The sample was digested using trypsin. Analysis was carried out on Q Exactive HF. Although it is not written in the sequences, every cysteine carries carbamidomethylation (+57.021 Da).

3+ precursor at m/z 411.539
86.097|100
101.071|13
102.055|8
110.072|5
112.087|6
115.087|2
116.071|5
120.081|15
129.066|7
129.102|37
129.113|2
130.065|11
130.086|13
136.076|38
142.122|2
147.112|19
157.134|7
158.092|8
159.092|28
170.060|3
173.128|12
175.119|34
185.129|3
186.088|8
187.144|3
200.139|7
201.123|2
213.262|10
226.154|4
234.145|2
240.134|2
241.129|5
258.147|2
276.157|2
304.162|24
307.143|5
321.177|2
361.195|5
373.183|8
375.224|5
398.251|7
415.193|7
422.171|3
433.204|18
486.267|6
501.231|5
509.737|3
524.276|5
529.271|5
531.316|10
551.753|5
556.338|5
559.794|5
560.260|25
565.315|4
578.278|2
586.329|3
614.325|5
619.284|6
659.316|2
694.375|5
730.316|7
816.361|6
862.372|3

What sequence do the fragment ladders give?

Converting the precursor at m/z 411.539 (3+) to neutral mass gives 1231.595 Da.

y ladder from the C-terminus, baseline water + proton = 19.018:
y1 175.119: +156.101 = R
y2 304.162: +129.043 = E
y3 433.204: +129.042 = E
y4 619.284: +186.080 = W
y6 862.372: +243.088 = a gap that fits D + Q, or E + N, or G + W (order open)
Last y -> MH+ (whole peptide): 370.23 = a stretch of undetermined residues

The b series goes from the N-terminus, and its starting value is a proton (1.007):
b 486.267: +485.260 = a stretch of undetermined residues
b 614.325: +128.058 = Q

b 486.267 plus y 862.372 differs from the neutral mass plus two protons by 115.03 = D

Partial sequence: {370.23}DQWEER.

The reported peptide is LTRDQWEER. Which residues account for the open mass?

LTR accounts for the 370.23 gap (calc. 370.233).
Calculated mass 1231.595 Da; observed 1231.595 Da.

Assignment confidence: 0.99
Fragment assignments:
* 175.119 = y1
* 304.162 = y2
* 433.204 = y3
* 619.284 = y4
* 862.372 = y6
* 509.737 = y7++
* 560.260 = y8++
* 486.267 = b4
* 614.325 = b5
* 158.092 = y1-NH3
* 415.193 = y3-H2O
* 730.316 = y5-NH3
* 551.753 = y8-NH3++
* 187.144 = a2
* 586.329 = a5
* 373.183 = int(TRD)
* 86.097 = immonium L/I
* 101.071 = immonium Q
* 102.055 = immonium E
* 112.087 = immonium R-NH3
* 129.113 = immonium R
* 159.092 = immonium W